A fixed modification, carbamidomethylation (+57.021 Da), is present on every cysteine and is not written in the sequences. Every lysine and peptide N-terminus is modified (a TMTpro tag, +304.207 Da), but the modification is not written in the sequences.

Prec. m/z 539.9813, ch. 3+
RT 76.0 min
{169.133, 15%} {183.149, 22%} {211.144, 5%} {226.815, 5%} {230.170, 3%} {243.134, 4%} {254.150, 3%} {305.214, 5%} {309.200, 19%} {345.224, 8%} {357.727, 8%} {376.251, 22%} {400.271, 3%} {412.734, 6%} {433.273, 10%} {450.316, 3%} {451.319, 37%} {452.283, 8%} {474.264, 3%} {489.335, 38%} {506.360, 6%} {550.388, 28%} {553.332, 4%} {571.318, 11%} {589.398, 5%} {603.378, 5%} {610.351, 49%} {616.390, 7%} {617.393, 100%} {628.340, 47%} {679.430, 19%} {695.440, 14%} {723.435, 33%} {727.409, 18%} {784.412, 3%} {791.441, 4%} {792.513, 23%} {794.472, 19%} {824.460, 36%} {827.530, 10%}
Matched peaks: 610.351 b3 | 628.340 y6 | 824.460 y8 | 723.435 b4 | 794.472 b5 | 727.409 y7 | 695.440 a4 | 571.318 y5 | 452.283 b1 | 345.224 y3 | 412.734 y8^2 | 305.214 whole tag | 553.332 b2 | 474.264 y4 | 254.150 internal PVG
Plausible peptides: {"FTGLAPVGPEGLR": "99%"}
Formula: C68[13C]7H121N17[15N]2O20
Explained intensity: 40%
Bond coverage: 10 of 12
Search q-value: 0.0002
Precursor neutral mass: 1616.922 Da

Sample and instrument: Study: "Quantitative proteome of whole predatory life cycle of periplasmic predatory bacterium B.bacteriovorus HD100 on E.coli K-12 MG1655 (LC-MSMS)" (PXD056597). Derived from Bdellovibrio bacteriovorus HD100. The sample: strain: HD100 and K-12 MG1655; material: cell pellet; genotype: wild type; medium: Ca/HEPES buffer. The protease here was trypsin. Instrument: Orbitrap Fusion Lumos.